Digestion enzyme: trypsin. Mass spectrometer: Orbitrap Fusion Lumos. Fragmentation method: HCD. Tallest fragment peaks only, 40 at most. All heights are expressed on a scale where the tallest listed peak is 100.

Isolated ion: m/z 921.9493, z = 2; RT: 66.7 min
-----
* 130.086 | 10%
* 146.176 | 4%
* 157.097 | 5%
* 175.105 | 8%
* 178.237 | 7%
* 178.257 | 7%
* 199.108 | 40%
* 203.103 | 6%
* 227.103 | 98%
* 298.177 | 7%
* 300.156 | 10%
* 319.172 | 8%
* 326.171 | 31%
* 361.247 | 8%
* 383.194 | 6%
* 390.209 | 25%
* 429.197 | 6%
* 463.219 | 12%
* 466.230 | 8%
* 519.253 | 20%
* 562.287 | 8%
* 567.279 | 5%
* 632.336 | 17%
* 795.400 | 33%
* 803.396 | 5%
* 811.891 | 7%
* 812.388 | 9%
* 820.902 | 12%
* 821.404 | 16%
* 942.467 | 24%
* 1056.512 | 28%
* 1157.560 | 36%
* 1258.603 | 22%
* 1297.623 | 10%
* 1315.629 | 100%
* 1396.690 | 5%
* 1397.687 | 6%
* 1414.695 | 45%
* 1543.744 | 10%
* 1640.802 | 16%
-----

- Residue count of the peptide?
  A total of 17 residues.

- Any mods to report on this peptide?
  None to report.

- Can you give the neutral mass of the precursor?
  First m/z − 1.00728, then × 2: 1841.884 Da.

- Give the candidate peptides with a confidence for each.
  TTPEVGTTNFYIEAGSR - 0.99

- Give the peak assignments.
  {"VG internal": 157.097, "a2": 175.105, "TP internal": 199.108, "b2": 203.103, "PE internal": 227.103, "b3": 300.156, "y3": 319.172, "PEV internal": 326.171, "PEVG internal": 383.194, "y4": 390.209, "b4": 429.197, "y8-NH3²⁺": 463.219, "y5": 519.253, "b6-H2O": 567.279, "y6": 632.336, "y7": 795.400, "y15-H2O²⁺": 811.891, "y15-NH3²⁺": 812.388, "y15²⁺": 820.902, "y15²⁺+i": 821.404, "y8": 942.467, "y9": 1056.512, "y10": 1157.560, "y11": 1258.603, "y12-H2O": 1297.623, "y12": 1315.629, "y13-H2O": 1396.690, "y13-H2O+i": 1397.687, "y13": 1414.695, "y14": 1543.744, "y15": 1640.802}

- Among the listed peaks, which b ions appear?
  b2, b3 and b4.